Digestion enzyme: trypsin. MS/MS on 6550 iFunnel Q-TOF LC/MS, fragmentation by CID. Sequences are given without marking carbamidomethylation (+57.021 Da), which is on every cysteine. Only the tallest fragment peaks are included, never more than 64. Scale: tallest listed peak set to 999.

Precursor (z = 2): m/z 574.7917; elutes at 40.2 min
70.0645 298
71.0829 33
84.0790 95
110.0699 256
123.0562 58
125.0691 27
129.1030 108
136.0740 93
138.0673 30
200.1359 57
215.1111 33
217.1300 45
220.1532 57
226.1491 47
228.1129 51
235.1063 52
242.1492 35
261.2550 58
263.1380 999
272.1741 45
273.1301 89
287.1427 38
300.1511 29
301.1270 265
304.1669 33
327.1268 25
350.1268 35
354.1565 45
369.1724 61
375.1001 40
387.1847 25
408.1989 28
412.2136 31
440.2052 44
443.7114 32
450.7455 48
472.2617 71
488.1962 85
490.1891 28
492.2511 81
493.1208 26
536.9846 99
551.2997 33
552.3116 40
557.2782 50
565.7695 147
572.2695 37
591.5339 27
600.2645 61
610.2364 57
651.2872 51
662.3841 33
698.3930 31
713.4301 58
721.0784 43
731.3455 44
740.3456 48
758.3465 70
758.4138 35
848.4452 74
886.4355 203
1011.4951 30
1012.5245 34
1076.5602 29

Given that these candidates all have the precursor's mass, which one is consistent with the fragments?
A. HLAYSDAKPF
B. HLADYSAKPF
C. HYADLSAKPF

C

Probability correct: 99%
Peak assignments:
70.0645 P immonium
84.0790 K-NH3 immonium
110.0699 H immonium
136.0740 Y immonium
235.1063 internal YA
263.1380 y2
273.1301 a2
300.1511 internal ADL
301.1270 b2
354.1565 b3-H2O
387.1847 internal ADLS
492.2511 b9 2+
600.2645 b5
662.3841 y6
758.3465 b7
848.4452 y8
886.4355 b8
1011.4951 y9